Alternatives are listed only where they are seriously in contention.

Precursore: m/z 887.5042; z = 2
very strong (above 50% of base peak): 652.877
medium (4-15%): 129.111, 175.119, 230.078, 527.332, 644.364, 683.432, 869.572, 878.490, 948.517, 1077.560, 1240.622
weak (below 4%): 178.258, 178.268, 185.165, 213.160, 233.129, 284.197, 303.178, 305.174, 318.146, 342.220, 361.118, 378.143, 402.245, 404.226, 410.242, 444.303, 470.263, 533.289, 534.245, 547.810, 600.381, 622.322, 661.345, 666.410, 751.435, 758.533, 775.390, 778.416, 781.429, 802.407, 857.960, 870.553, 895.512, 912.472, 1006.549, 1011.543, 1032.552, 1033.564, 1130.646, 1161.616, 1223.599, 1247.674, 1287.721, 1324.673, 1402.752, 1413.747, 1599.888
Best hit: IVAADPLAQPDRPALAR
Confidence: confident, 99%
Modifications: none; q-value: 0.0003; Observed mass: 1772.994 Da
Peak assignments: y1 175.119; a2 185.165; b2 213.160; b3 284.197; internal-PLAQ 410.242; b5 470.263; y5 527.332; y10++ 547.810; internal-PLAQPD 622.322; y12-NH3++ 644.364; y12++ 652.877; y6-NH3 666.410; y6 683.432; b8 751.435; y15++ 781.429; y8 895.512; y9-NH3 1006.549; b12 1247.674; y12-NH3 1287.721; y13-NH3 1402.752; b16 1599.888

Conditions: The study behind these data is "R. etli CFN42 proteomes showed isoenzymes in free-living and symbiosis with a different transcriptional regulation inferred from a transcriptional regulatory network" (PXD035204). Sample species: Rhizobium etli CFN 42. Recorded for this sample: strain: CFN42; material: free-living cells; setting: free-living culture; time: 6 h growth; medium: minimal medium with ammonium chloride and succinate. The peptides come from proteins digested with trypsin. Note that the data were acquired on LTQ with HCD fragmentation.